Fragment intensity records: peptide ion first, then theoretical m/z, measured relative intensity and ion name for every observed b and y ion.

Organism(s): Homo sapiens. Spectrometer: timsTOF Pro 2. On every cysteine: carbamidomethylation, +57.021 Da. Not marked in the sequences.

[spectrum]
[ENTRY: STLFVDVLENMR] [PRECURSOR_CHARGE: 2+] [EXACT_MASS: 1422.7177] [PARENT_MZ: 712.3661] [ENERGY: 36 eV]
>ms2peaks
302.171(100.0)[b(3)] 306.159(25.3)[y(2)] 449.239(67.8)[b(4)] 548.308(82.8)[b(5)] 549.245(29.9)[y(4)]
662.329(77.0)[y(5)] 663.335(31.0)[b(6)] 761.397(32.2)[y(6)] 762.403(11.5)[b(7)] 876.424(74.7)[y(7)]
975.493(73.6)[y(8)] 1122.561(27.6)[y(9)]

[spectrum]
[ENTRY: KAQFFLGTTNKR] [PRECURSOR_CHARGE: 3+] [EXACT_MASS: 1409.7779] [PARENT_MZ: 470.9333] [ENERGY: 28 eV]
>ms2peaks
417.257(60.0)[y(3)] 475.266(52.7)[b(4)] 518.305(83.6)[y(4)] 619.352(9.1)[y(5)] 622.335(61.8)[b(5)]
676.374(100.0)[y(6)] 789.458(49.1)[y(7)] 792.440(19.1)[b(7)] 936.526(9.1)[y(8)]

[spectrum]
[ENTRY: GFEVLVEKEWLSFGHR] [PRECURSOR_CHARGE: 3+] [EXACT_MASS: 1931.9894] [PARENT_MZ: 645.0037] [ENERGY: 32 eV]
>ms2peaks
334.140(59.4)[b(3)] 580.304(100.0)[y(9)++] 603.300(89.1)[y(5)] 694.359(73.4)[y(11)++] 716.384(31.2)[y(6)]
800.436(32.8)[y(13)++] 902.463(93.8)[y(7)] 902.498(59.4)[b(8)] 1031.506(40.6)[y(8)] 1387.712(71.9)[y(11)]

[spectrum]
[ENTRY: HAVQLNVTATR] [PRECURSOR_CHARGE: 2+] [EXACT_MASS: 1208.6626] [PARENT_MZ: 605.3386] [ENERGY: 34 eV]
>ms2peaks
308.172(47.8)[b(3)] 436.230(33.3)[b(4)] 547.320(100.0)[y(5)] 661.363(78.3)[y(6)] 774.447(30.4)[y(7)]
902.505(33.3)[y(8)] 1001.574(79.7)[y(9)] 1072.611(15.9)[y(10)]